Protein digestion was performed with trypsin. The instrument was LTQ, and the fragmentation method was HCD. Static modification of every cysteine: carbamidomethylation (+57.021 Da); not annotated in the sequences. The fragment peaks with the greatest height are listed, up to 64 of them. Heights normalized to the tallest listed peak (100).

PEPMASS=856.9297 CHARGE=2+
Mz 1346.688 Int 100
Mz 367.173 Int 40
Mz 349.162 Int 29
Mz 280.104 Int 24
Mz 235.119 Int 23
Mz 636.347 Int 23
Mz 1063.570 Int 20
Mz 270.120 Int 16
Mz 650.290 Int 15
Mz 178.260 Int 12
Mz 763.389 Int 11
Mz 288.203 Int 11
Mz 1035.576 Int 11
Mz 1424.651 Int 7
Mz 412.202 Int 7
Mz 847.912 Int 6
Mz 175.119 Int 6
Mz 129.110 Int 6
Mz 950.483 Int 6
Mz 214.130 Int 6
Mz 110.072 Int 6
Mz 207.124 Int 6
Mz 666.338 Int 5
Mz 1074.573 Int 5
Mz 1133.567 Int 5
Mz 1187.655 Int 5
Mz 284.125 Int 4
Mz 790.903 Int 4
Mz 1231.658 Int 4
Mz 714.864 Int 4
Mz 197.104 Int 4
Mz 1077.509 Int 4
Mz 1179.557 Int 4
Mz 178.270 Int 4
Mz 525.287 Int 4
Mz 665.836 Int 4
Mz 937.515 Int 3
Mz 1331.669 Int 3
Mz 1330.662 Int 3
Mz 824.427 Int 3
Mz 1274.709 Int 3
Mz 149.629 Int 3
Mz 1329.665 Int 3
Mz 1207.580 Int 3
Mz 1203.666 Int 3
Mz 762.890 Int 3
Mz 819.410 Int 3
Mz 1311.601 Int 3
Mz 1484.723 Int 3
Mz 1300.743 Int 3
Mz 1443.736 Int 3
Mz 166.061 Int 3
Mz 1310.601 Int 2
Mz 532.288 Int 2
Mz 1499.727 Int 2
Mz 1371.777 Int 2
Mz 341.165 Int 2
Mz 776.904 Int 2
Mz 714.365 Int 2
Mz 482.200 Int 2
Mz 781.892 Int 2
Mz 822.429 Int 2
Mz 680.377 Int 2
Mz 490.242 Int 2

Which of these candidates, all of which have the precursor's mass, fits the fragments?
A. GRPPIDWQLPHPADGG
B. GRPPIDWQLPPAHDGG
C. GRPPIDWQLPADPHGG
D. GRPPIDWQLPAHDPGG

Option: C; peptide: GRPPIDWQLPADPHGG. b and y ions that find a matching peak: 11 for A, 11 for B, 17 for C and 13 for D.

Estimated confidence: very high, 99%
Explained peaks:
- H immonium, 110.072
- b2-NH3, 197.104
- int. PH-CO, 207.124
- b2, 214.130
- int. PH, 235.119
- y3, 270.120
- int. PAD, 284.125
- y4-H2O, 349.162
- y4, 367.173
- y5, 482.200
- b9++, 532.288
- b6, 636.347
- y7, 650.290
- b14-H2O++, 781.892
- b14++, 790.903
- b15++, 819.410
- b7, 822.429
- b8, 950.483
- a9, 1035.576
- b9, 1063.570
- y10, 1077.509
- a11, 1203.666
- b11, 1231.658
- b12-NH3, 1329.665
- b12-NH3 13C, 1330.662
- b12-NH3 13C2, 1331.669
- b12, 1346.688
- b13, 1443.736
- y14, 1499.727